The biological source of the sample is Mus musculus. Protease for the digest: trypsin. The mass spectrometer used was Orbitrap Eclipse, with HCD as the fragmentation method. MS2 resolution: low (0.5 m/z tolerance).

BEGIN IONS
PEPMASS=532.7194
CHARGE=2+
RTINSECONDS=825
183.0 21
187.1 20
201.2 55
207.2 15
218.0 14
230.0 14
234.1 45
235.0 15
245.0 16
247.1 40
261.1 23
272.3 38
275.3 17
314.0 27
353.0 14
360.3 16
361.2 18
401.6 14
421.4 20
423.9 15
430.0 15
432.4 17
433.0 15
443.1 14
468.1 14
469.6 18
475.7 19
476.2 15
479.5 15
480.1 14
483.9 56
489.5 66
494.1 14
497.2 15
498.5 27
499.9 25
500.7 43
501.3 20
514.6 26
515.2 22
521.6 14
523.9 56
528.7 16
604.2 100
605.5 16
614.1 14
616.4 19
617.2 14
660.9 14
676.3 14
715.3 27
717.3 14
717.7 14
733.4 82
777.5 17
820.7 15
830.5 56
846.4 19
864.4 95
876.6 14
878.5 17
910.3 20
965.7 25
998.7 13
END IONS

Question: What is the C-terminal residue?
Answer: Arginine [R].

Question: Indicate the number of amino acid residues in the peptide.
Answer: 9 residues in total.

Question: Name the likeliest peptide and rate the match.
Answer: EAMEDEANR
How sure: 99%

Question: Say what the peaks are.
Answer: y5 (604.2) | y7 (864.4) | y6 (733.4) | y4 (489.5) | p-H2O^2 (523.9) | b2 (201.2) | y2-NH3 (272.3) | y7-H2O (846.4) | y3 (360.3) | b4-H2O (443.1)

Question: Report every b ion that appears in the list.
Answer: b2.